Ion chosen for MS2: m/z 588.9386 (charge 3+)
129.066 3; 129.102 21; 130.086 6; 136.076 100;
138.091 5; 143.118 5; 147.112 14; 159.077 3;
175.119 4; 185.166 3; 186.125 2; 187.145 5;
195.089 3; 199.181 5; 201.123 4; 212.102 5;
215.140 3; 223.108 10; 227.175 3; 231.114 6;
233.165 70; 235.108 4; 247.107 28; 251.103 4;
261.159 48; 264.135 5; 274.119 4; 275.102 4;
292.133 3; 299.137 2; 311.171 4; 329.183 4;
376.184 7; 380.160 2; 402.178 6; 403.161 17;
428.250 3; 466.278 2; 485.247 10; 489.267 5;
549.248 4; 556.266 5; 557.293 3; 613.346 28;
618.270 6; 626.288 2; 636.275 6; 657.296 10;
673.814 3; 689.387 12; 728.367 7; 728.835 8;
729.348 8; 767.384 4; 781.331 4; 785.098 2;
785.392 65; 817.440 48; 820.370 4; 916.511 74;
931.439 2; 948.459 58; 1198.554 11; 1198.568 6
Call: QYQFSYYGDFYRK
Conf.: confident
Chemical formula: C85H109N19O23
Calculated monoisotopic mass: 1763.7944 Da
Error: -0.2 ppm
Matched intensity: 48%
Bonds covered: 9 of 12
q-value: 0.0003
Order taken from the database: Q1-Y2, Q3-F4, Y11-R12
Explained peaks: y1 = 147.112, y3 = 466.278, y4 = 613.346, y5 = 728.367, y6 = 785.392, y7 = 948.459, y8 2+ = 556.266, y9 = 1198.554, b2 = 292.133, y1-H2O = 129.102, y1-NH3 = 130.086, y6-H2O = 767.384, y7-NH3 = 931.439, y11-NH3 2+ = 728.835, b2-H2O = 274.119, b2-NH3 = 275.102, b3-H2O = 402.178, b3-NH3 = 403.161, b4-H2O = 549.248, b5-H2O = 636.275, a2 = 264.135, int(SY-CO) = 223.108, int(FS) = 235.108, int(SY) = 251.103, immonium Y = 136.076

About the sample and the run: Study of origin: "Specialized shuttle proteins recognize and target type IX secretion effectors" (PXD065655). Origin (species): Flavobacterium johnsoniae. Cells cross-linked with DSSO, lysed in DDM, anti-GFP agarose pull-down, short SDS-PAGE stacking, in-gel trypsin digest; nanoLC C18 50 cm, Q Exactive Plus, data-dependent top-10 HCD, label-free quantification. Conditions of this sample: strain: CJ1827 (streptomycin-resistant derivative of ATCC 17061); material: cell lysate; medium: Casitone Yeast Extract (CYE); extract: anti-GFP co-immunoprecipitation after DSSO cross-linking. Digested with trypsin. Data acquired on Q Exactive Plus. Peaks come from MaxQuant's processed lists, in which most multiply charged fragments are given as 1+.